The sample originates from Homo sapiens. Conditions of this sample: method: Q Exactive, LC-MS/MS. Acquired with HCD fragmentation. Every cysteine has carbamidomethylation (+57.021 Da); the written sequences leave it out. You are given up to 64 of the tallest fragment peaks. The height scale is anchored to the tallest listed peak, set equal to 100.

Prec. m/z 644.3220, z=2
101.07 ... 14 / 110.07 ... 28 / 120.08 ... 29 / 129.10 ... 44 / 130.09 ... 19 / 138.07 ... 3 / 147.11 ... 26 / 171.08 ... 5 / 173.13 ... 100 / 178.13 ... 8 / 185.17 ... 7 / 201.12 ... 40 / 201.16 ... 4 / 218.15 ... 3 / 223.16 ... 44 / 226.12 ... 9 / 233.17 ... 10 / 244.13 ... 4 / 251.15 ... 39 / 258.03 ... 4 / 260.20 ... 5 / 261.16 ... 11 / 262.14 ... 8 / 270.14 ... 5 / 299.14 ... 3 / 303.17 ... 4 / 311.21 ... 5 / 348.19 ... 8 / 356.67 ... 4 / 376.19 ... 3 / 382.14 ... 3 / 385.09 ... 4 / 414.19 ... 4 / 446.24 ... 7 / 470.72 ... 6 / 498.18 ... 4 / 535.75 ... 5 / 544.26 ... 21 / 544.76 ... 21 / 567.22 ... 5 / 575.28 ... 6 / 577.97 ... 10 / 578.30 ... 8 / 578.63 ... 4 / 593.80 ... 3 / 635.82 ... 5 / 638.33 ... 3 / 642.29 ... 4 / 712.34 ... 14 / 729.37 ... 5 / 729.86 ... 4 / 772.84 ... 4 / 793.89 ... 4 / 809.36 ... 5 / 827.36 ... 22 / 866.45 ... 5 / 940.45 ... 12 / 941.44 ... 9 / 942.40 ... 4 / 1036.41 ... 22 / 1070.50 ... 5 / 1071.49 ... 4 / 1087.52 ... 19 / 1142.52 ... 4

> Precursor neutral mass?
Take the m/z, subtract 1.00728, multiply what remains by 2, and you get 1286.629 Da.

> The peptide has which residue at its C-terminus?
Lysine, i.e. K.

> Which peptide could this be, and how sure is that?
1. TVFLDHENANK (confidence 99%)

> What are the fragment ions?
mz,ion
110.07,H immonium
120.08,F immonium
129.10,y1-18
130.09,y1-17
147.11,y1
173.13,a2
201.12,b2
244.13,y2-17
261.16,y2
348.19,b3
356.67,y6(2+)
376.19,int. FLD
382.14,int. DHE
414.19,y7(2+)
446.24,y4
470.72,y8(2+)
535.75,y9-17(2+)
544.26,y9(2+)
544.76,y9(2+)+i
575.28,y5
593.80,y10(2+)
712.34,y6
809.36,y7-18
827.36,y7
940.45,y8
1087.52,y9

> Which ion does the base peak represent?
m/z: 173.13 | Ion: a2 | Description: the first 2 residues (TV), charge 1+, minus CO

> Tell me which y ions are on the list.
y1, y2, y4, y5, y6, y7, y8, y9 and y10.